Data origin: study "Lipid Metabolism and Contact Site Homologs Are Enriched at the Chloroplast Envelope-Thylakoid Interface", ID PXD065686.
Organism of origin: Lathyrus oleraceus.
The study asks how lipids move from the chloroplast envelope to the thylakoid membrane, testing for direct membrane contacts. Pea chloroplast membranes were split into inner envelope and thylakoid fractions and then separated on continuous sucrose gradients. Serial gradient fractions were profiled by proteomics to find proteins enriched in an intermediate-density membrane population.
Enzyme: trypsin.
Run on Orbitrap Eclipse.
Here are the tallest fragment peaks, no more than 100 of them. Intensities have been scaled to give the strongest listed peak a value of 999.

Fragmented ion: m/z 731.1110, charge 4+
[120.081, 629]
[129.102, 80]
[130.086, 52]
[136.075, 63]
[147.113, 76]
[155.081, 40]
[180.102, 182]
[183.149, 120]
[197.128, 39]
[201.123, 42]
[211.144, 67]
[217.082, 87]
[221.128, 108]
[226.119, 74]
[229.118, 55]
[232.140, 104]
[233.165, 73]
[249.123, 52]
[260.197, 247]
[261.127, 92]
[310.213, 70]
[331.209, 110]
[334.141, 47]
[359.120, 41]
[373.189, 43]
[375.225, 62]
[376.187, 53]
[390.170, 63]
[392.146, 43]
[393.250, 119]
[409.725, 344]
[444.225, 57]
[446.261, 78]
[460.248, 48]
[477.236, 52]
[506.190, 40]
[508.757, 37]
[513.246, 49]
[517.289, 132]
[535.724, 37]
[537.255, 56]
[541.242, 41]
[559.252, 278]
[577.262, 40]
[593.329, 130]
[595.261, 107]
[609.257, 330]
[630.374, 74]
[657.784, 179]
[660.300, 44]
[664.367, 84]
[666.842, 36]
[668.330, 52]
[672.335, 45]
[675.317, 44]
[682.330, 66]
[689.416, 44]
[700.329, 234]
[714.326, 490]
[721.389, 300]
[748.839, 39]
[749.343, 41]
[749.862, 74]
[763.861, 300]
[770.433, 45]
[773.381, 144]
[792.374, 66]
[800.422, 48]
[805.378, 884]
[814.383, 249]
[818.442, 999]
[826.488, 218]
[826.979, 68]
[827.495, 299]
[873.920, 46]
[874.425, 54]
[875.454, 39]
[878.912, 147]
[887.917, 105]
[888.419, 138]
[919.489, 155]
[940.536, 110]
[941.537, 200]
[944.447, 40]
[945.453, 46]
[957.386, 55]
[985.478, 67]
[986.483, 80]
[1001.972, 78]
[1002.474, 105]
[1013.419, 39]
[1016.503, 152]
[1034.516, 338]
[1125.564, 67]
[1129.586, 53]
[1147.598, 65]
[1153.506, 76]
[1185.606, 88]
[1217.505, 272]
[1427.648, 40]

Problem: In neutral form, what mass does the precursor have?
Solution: 2920.415 Da, from (m/z − 1.00728) × 4.

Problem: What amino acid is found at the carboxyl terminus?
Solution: K = lysine.

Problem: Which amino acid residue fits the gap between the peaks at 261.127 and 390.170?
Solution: The residue mass of glutamate (E) is 129.043, which matches the gap of 129.043.

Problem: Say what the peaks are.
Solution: imm(F) at 120.08 | y1-H2O at 129.10 | y1-NH3 at 130.09 | imm(Y) at 136.08 | y1 at 147.11 | internal PG at 155.08 | internal PI-CO at 183.15 | b2-CH4SO at 197.13 | internal VT at 201.12 | internal PI at 211.14 | internal DT at 217.08 | internal TF-CO at 221.13 | internal PGA at 226.12 | internal ID at 229.12 | internal TF at 249.12 | y2 at 260.20 | b2 at 261.13 | internal PIV at 310.21 | internal FAD at 334.14 | internal PGAF at 373.19 | y3 at 375.23 | internal FID at 376.19 | b3 at 390.17 | y8++ at 409.73 | internal PGAFA at 444.23 | y4 at 446.26 | y9++ at 460.25 | internal TFID at 477.24 | y10-H2O++ at 508.76 | b9++ at 535.72 | internal PGAFAD at 559.25 | y5 at 593.33 | b10++ at 609.26 | b11++ at 657.78 | y6 at 664.37 | b12++ at 714.33 | y7 at 721.39 | b13++ at 763.86 | b14-H2O++ at 805.38 | b14++ at 814.38 | y8 at 818.44 | b15-H2O++ at 878.91 | b15++ at 887.92 | b15++ isotope at 888.42 | y9 at 919.49 | b17++ at 1001.97 | b17++ isotope at 1002.47 | b8 at 1013.42 | y10-H2O at 1016.50 | y10 at 1034.52 | y11-H2O at 1129.59 | y11 at 1147.60 | b10-CH4SO at 1153.51 | b10 at 1217.51 | b12 at 1427.65

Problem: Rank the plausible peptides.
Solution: LM(+15.99)EYADHHGFPIVTFIDTPGAFADLK (0.99)

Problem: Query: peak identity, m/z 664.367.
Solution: The ion at m/z 664.367 is y6, corresponding to the last 6 residues (AFADLK), charge 1+.